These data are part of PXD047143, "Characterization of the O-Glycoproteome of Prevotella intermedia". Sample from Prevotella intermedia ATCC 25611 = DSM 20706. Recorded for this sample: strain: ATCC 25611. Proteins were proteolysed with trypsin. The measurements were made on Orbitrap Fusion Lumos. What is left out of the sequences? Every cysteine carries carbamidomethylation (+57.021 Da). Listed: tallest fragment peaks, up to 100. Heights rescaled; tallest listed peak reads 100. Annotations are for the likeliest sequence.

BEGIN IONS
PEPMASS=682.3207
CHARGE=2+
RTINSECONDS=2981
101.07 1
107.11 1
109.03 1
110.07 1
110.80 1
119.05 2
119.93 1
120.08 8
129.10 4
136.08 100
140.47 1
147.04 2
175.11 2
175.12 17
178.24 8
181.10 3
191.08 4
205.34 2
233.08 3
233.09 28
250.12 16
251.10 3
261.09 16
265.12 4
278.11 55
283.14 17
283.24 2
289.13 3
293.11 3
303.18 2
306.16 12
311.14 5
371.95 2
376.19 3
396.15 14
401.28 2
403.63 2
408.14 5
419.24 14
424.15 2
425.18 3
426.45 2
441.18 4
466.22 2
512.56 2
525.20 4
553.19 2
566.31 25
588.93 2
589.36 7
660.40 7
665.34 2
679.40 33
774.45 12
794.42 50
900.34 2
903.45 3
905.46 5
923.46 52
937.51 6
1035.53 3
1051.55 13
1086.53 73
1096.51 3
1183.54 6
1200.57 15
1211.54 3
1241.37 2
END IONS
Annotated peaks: 175.12: y1, 306.16: y2, 419.24: y3, 566.31: y4, 679.40: y5, 794.42: y6, 923.46: y7, 1086.53: y8, 1200.57: y9, 278.11: b2, 441.18: b3, 289.13: y2-NH3, 905.46: y7-H2O, 1183.54: y9-NH3, 261.09: b2-NH3, 424.15: b3-NH3, 553.19: b4-NH3, 250.12: a2, 265.12: internal YE-CO, 293.11: internal YE, 376.19: internal DLF, 408.14: internal YED, 120.08: imm(F), 136.08: imm(Y)
Call: YNYEDLFIMR
Assignment confidence: 99%
Calculated mass: 1362.6278 Da
Precursor error: -0.7 ppm
Share of listed intensity explained: 73%
Observed mass: 1362.627 Da
Probably co-isolated: YFNYNASTILR, 2+, precursor 681.34. Ions: 311.14: b2, 401.28: y3, 425.18: b3, 589.36: y5, 660.40: y6, 774.45: y7, 937.51: y8, 1051.55: y9